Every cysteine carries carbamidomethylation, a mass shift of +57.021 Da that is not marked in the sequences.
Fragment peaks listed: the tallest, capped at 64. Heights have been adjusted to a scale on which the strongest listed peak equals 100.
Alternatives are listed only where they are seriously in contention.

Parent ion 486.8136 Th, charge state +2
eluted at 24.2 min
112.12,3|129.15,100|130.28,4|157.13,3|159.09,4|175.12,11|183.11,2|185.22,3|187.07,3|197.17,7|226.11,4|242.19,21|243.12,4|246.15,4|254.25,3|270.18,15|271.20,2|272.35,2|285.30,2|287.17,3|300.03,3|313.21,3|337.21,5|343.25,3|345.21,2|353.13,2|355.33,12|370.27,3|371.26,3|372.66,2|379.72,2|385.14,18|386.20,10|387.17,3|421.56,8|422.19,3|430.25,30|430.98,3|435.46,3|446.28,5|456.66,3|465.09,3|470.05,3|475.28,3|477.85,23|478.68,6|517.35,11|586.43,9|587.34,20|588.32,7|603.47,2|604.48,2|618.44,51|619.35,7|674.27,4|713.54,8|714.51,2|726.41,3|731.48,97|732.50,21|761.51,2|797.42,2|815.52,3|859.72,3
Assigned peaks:
175.12  y(1)
345.21  y(3)
446.28  y(4)
517.35  y(5)
618.44  y(6)
731.48  y(7)
430.25  y(8)²⁺
242.19  b(2)
355.33  b(3)
157.13  y(1)-H2O
713.54  y(7)-H2O
337.21  b(3)-H2O
477.85  prec-H2O²⁺
619.35  y(6) M+1
732.50  y(7) M+1
Interpretation: IKLTATAVR
Estimated confidence: 99%
Chemical formula: C43H81N13O12
Monoisotopic mass: 971.6128 Da
Cleavages seen: 7 of 8
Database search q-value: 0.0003

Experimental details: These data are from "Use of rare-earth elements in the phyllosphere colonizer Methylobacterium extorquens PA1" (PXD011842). The biological material was derived from Methylorubrum extorquens PA1. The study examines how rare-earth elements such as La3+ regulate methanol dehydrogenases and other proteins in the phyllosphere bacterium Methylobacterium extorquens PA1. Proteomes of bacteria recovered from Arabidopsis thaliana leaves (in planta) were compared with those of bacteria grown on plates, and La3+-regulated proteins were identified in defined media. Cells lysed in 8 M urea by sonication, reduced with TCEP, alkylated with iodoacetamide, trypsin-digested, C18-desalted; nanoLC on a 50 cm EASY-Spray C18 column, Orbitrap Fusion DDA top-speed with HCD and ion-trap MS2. Sample conditions: strain: PA1; material: bacterial cells. The digestion used trypsin. Which instrument and fragmentation? Orbitrap Fusion and HCD. Fragment tolerance: 0.5 m/z.